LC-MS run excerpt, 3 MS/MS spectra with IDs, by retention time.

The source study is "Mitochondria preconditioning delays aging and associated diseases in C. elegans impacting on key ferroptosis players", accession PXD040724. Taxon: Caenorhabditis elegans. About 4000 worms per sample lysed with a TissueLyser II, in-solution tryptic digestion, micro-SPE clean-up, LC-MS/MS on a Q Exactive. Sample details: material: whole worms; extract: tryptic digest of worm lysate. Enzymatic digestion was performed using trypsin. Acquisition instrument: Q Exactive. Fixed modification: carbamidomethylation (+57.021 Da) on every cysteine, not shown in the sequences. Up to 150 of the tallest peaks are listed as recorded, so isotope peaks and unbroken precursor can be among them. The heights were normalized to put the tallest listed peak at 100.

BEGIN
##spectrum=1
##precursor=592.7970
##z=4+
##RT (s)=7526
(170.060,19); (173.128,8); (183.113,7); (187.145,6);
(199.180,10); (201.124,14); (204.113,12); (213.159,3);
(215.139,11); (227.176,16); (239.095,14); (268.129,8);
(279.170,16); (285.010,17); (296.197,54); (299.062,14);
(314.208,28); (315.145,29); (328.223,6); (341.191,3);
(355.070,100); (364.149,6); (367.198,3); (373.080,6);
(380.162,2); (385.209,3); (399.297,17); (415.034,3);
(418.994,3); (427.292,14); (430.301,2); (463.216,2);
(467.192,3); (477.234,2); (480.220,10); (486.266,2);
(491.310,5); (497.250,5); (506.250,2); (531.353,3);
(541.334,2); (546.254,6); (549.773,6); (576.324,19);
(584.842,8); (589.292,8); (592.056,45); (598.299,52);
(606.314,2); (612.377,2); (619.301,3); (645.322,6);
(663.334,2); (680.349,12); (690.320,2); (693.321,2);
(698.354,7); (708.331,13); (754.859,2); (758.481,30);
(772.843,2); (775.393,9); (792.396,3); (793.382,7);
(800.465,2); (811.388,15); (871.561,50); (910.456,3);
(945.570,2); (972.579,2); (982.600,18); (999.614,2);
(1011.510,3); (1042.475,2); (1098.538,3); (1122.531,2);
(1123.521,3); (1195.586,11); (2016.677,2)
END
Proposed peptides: {"ITDFVSFYSLPSTVMGHTTHK": "99%"}
Chemical formula: C108H162N26O32S; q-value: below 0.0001; Precursor neutral mass: 2367.159 Da; Residues whose order the peaks leave open: I1-T2, D3-F4, V5-S6, F7-Y8, S9-L10, G16-H17, T18-K21
Explained peaks:
598.299 y11^2
811.388 y7
680.349 y6
215.139 b2
1195.586 y11
589.292 y11-H2O^2
698.354 y13^2
793.382 y7-H2O
645.322 b6-H2O
187.145 a2
364.149 internal-TDF
549.773 y10^2
497.250 y9-H2O^2
385.209 internal-SLPS
1011.510 y9
1098.538 y10
792.396 b7-H2O
910.456 y8
506.250 y9^2
486.266 y4
1042.475 b9-H2O
663.334 b6
463.216 internal-TDFV
477.234 b4

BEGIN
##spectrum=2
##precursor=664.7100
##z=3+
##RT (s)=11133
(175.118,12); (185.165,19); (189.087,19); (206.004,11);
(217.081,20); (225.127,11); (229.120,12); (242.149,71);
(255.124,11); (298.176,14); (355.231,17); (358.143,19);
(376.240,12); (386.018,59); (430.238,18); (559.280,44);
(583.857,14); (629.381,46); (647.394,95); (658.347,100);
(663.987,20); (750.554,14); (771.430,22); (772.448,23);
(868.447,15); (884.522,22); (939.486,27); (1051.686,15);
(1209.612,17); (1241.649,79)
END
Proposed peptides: {"LQIPSIVPMELIVEASPR": "99%"}
Chemical formula: C90H154N22O26S; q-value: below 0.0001; Precursor neutral mass: 1991.108 Da; Residues whose order the peaks leave open: L1-Q2, P4-V7, P8-E10, A15-P17
Explained peaks:
658.347 y6
1241.649 y11
242.149 b2
559.280 y5
771.430 y7
884.522 y8
358.143 internal-PME
430.238 y4
355.231 b3
298.176 internal-IPS
175.118 y1

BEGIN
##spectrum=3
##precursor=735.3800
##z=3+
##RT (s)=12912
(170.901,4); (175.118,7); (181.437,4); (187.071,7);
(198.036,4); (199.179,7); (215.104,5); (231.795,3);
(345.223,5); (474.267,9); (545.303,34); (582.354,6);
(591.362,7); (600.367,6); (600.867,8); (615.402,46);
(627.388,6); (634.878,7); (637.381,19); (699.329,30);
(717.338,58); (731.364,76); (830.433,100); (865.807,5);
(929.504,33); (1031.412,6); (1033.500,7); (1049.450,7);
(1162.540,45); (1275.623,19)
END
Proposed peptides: {"IIGPDADFFGELVVDAAEAVR": "90%"}
Chemical formula: C100H154N24O32; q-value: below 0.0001; Precursor neutral mass: 2203.118 Da; Residues whose order the peaks leave open: I1-G10, D15-A16, A19-V20
Explained peaks:
830.433 y8
731.364 y7
1162.540 b11
545.303 y5
929.504 y9
1275.623 b12
474.267 y4
187.071 internal-DA
175.118 y1
199.179 a2
1033.500 b10
215.104 internal-VD
345.223 y3